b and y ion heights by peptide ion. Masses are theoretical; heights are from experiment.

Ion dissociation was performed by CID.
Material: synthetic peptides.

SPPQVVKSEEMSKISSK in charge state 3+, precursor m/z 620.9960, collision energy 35
- 185.092;16 (b2)
- 234.145;3 (y2)
- 282.145;5 (b3)
- 321.177;11 (y3)
- 325.198;13 (y6 2+)
- 390.718;14 (y7 2+)
- 410.203;12 (b4)
- 412.237;4 (b8 2+)
- 434.261;13 (y4)
- 455.239;19 (y8 2+)
- 476.759;5 (b9 2+)
- 509.272;19 (b5)
- 519.760;8 (y9 2+)
- 541.280;11 (b10 2+)
- 562.356;13 (y5)
- 563.276;13 (y10 2+)
- 608.340;17 (b6)
- 627.324;8 (y11 2+)
- 649.388;31 (y6)
- 650.316;15 (b12 2+)
- 676.858;44 (y12 2+)
- 714.364;10 (b13 2+)
- 726.392;62 (y13 2+)
- 736.435;5 (b7)
- 770.906;9 (b14 2+)
- 780.428;20 (y7)
- 790.422;77 (y14 2+)
- 814.422;17 (b15 2+)
- 823.467;13 (b8)
- 838.948;1000 (y15 2+)
- 857.938;7 (b16 2+)
- 887.474;9 (y16 2+)
- 909.471;17 (y8)
- 952.510;11 (b9)
- 1038.514;3 (y9)
- 1081.552;5 (b10)
- 1125.546;12 (y10)
- 1212.593;2 (b11)
- 1253.641;2 (y11)
- 1299.625;1 (b12)
- 1352.709;2 (y12)
- 1427.720;1 (b13)
- 1451.777;1 (y13)

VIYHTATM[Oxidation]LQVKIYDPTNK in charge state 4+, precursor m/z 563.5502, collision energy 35
- 213.160;49 (b2)
- 230.132;8 (y4 2+)
- 257.145;8 (b4 2+)
- 261.156;16 (y2)
- 307.668;18 (b5 2+)
- 343.187;19 (b6 2+)
- 359.869;4 (y9 3+)
- 362.203;15 (y3)
- 369.177;15 (y6 2+)
- 376.223;7 (b3)
- 393.711;11 (b7 2+)
- 402.556;16 (y10 3+)
- 440.250;17 (y11 3+)
- 459.256;121 (y4)
- 467.229;37 (b8 2+)
- 489.262;71 (y12 3+)
- 489.766;71 (y8 2+)
- 505.618;44 (b13 3+)
- 513.282;22 (b4)
- 522.945;41 (y13 3+)
- 523.771;52 (b9 2+)
- 539.301;119 (y9 2+)
- 546.624;254 (y14 3+)
- 559.973;1 (b14 3+)
- 574.283;44 (y5)
- 587.800;29 (b10 2+)
- 598.315;92 (b15 3+)
- 603.330;70 (y10 2+)
- 614.330;35 (b5)
- 630.666;33 (b16 3+)
- 637.334;54 (b11 2+)
- 659.872;127 (y11 2+)
- 664.348;39 (b17 3+)
- 680.347;1000 (y17 3+)
- 685.367;55 (b6)
- 701.382;52 (b12 2+)
- 702.363;52 (b18 3+)
- 733.390;64 (y12 2+)
- 737.346;137 (y6)
- 757.924;68 (b13 2+)
- 783.913;40 (y13 2+)
- 786.414;25 (b7)
- 819.432;18 (y14 2+)
- 839.455;22 (b14 2+)
- 850.430;21 (y7)
- 869.956;40 (y15 2+)
- 896.969;16 (b15 2+)
- 933.450;15 (b8)
- 938.485;1 (y16 2+)
- 945.495;4 (b16 2+)
- 978.525;8 (y8)
- 1046.534;3 (b9)
- 1205.652;1 (y10)
- 1273.661;3 (b11)
- 1318.737;1 (y11)

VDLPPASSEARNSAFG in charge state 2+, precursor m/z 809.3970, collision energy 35
- 294.145;1 (y3)
- 328.187;5 (b3)
- 381.177;3 (y4)
- 425.239;7 (b4)
- 426.204;2 (y8 2+)
- 495.220;6 (y5)
- 513.236;2 (y10 2+)
- 522.292;7 (b5)
- 562.291;5 (b11 2+)
- 593.329;25 (b6)
- 597.281;9 (y12 2+)
- 619.312;12 (b12 2+)
- 645.807;1000 (y13 2+)
- 651.321;27 (y6)
- 662.828;26 (b13 2+)
- 680.361;48 (b7)
- 698.347;239 (b14 2+)
- 702.349;170 (y14 2+)
- 722.358;57 (y7)
- 759.863;11 (y15 2+)
- 767.393;14 (b8)
- 771.881;246 (b15 2+)
- 851.401;17 (y8)
- 896.436;10 (b9)
- 938.433;49 (y9)
- 967.473;13 (b10)
- 1025.465;43 (y10)
- 1096.502;7 (y11)
- 1123.574;14 (b11)
- 1193.555;72 (y12)
- 1237.617;8 (b12)
- 1290.607;46 (y13)
- 1324.649;15 (b13)
- 1395.686;25 (b14)
- 1403.691;1 (y14)
- 1518.718;1 (y15)

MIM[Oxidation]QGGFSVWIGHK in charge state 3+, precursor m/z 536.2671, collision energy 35
- 171.100;5 (y3 2+)
- 245.132;49 (b2)
- 284.172;15 (y2)
- 320.682;23 (y5 2+)
- 341.193;25 (y3)
- 370.216;14 (y6 2+)
- 392.167;38 (b3)
- 413.732;38 (y7 2+)
- 454.277;41 (y4)
- 487.266;22 (y8 2+)
- 520.226;75 (b4)
- 544.288;44 (y10 2+)
- 577.247;19 (b5)
- 608.317;115 (y11 2+)
- 634.269;25 (b6)
- 640.357;101 (y5)
- 681.835;1000 (y12 2+)
- 730.844;19 (b13 2+)
- 738.377;167 (y13 2+)
- 739.425;72 (y6)
- 781.337;13 (b7)
- 826.457;20 (y7)
- 868.369;15 (b8)
- 967.438;12 (b9)
- 973.525;28 (y8)
- 1030.547;2 (y9)
- 1087.568;9 (y10)
- 1153.517;3 (b10)
- 1215.627;1 (y11)

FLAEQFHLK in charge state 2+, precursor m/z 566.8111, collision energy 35
- 260.197;59 (y2)
- 261.160;224 (b2)
- 272.666;1 (y4 2+)
- 332.197;61 (b3)
- 336.695;4 (y5 2+)
- 397.256;66 (y3)
- 401.216;6 (y6 2+)
- 436.735;362 (y7 2+)
- 437.216;362 (b7 2+)
- 461.239;35 (b4)
- 493.277;177 (y8 2+)
- 493.758;177 (b8 2+)
- 544.324;145 (y4)
- 589.298;22 (b5)
- 672.383;172 (y5)
- 736.366;21 (b6)
- 801.425;235 (y6)
- 872.462;1000 (y7)
- 873.425;489 (b7)
- 985.547;26 (y8)
- 986.509;112 (b8)

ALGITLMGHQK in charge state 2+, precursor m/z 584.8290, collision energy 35
- 185.128;59 (b2)
- 242.150;139 (b3)
- 275.171;104 (y2)
- 355.234;72 (b4)
- 357.192;22 (y6 2+)
- 407.716;50 (y7 2+)
- 412.230;62 (y3)
- 456.282;103 (b5)
- 464.258;96 (y8 2+)
- 469.252;334 (y4)
- 492.768;629 (y9 2+)
- 511.776;33 (b10 2+)
- 549.310;149 (y10 2+)
- 569.366;140 (b6)
- 600.292;302 (y5)
- 700.406;49 (b7)
- 713.376;234 (y6)
- 757.428;42 (b8)
- 814.424;1000 (y7)
- 894.487;247 (b9)
- 927.508;38 (y8)
- 984.530;277 (y9)
- 1022.545;97 (b10)

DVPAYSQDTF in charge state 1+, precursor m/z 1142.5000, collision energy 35
- 382.161;2 (y3)
- 383.193;2 (b4)
- 510.219;11 (y4)
- 546.256;23 (b5)
- 597.251;37 (y5)
- 633.288;12 (b6)
- 760.315;115 (y6)
- 761.346;40 (b7)
- 831.352;4 (y7)
- 876.373;48 (b8)
- 928.405;1000 (y8)
- 977.421;245 (b9)
- 1027.473;11 (y9)